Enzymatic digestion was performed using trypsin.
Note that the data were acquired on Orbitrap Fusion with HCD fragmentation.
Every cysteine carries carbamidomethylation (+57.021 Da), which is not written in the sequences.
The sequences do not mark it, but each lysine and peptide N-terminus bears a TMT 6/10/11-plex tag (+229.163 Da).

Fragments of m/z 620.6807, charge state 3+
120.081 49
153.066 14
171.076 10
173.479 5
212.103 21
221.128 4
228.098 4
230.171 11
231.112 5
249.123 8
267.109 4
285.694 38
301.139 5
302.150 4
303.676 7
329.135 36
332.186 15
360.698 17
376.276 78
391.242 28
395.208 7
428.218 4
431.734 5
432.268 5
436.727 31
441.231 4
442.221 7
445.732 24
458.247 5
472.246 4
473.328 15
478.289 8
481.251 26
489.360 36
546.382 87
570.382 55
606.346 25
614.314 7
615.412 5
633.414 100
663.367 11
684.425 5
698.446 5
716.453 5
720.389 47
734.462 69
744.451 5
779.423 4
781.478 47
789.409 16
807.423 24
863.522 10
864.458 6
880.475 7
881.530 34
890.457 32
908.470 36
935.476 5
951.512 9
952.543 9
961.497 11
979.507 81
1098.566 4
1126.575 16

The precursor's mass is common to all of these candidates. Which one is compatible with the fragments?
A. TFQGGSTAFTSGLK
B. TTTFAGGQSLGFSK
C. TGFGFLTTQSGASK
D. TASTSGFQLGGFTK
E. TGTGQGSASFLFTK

A, that is, TFQGGSTAFTSGLK. b and y ion matches: 14 for A, 2 for B, 2 for C, 1 for D and 1 for E.

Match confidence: 0.99
Peak labels:
mz,ion
120.081,imm. F
221.128,int FT-CO
230.171,tag ion
231.112,int FT-H2O
249.123,int FT
376.276,y1+
432.268,y6-H2O++
478.289,b2+
489.360,y2+
546.382,y3+
606.346,b3+
633.414,y4+
663.367,b4+
716.453,y5-H2O+
720.389,b5+
734.462,y5+
779.423,a6+
789.409,b6-H2O+
807.423,b6+
863.522,y6-H2O+
880.475,a7+
881.530,y6+
890.457,b7-H2O+
908.470,b7+
951.512,a8+
961.497,b8-H2O+
979.507,b8+
1126.575,b9+